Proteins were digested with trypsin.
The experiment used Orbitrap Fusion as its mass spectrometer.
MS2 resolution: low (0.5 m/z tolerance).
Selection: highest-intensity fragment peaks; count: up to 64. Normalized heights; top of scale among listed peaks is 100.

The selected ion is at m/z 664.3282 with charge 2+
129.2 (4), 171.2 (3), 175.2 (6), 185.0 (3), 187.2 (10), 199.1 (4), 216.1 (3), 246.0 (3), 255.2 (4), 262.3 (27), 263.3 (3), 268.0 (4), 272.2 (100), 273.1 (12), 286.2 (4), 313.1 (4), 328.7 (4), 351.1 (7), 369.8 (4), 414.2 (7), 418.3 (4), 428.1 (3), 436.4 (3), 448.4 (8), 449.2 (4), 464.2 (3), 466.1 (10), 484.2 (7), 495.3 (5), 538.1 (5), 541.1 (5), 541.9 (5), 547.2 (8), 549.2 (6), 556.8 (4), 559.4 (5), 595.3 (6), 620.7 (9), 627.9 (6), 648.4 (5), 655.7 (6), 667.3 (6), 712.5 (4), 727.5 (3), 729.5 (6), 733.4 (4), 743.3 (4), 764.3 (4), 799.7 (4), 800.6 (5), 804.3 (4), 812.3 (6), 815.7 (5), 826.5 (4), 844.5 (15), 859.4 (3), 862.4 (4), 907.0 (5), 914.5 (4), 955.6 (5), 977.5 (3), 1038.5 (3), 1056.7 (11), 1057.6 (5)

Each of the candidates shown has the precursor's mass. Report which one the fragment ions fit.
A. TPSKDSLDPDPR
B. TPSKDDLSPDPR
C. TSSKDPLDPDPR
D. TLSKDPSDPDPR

Choice A, TPSKDSLDPDPR.

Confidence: 99%
Marked peaks: 272.2 = y(2) | 844.5 = b(8) | 1056.7 = b(10) | 466.1 = y(4)-H2O | 414.2 = b(4) | 484.2 = y(4) | 175.2 = y(1) | 729.5 = b(7) | 1057.6 = b(10) isotope | 255.2 = y(2)-NH3 | 914.5 = y(8) | 826.5 = b(8)-H2O | 199.1 = b(2) | 286.2 = b(3) | 1038.5 = b(10)-H2O | 171.2 = a(2)